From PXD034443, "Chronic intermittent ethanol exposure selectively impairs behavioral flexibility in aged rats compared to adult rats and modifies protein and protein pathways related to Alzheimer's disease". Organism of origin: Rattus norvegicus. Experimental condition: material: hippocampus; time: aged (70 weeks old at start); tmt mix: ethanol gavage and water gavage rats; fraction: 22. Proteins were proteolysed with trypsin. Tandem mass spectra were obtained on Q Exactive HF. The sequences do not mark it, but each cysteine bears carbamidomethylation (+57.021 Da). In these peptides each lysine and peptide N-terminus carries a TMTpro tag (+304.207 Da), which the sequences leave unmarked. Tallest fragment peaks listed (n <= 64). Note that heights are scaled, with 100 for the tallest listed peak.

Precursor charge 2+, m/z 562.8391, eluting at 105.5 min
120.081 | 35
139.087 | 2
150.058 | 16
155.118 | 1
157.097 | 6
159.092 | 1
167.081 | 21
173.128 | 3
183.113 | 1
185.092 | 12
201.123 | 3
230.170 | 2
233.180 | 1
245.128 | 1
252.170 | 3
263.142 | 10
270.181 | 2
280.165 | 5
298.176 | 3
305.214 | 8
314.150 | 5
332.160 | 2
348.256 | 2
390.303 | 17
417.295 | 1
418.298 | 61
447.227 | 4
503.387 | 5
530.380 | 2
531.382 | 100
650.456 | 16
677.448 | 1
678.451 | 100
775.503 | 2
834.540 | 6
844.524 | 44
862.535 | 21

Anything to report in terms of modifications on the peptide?
None.

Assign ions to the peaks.
150.058 → y1
263.142 → y2
447.227 → y4
418.298 → b1
531.382 → b2
678.451 → b3
775.503 → b4
862.535 → b5
332.160 → y3-H2O
844.524 → b5-H2O
390.303 → a1
503.387 → a2
650.456 → a3
834.540 → a5
157.097 → internal-PS-CO
167.081 → internal-PS-H2O
173.128 → internal-SI-CO
183.113 → internal-SI-H2O
185.092 → internal-PS
201.123 → internal-SI
245.128 → internal-FP
280.165 → internal-PSI-H2O
298.176 → internal-PSI
120.081 → imm(F)
305.214 → whole tag

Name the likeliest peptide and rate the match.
{"IIFPSIM": 0.99}

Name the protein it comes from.
NADH-ubiquinone oxidoreductase chain 4 (Mt-nd4, P05508), residues 4 to 10; number of other genes with the same peptide: 2.

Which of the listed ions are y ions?
y1, y2 and y4.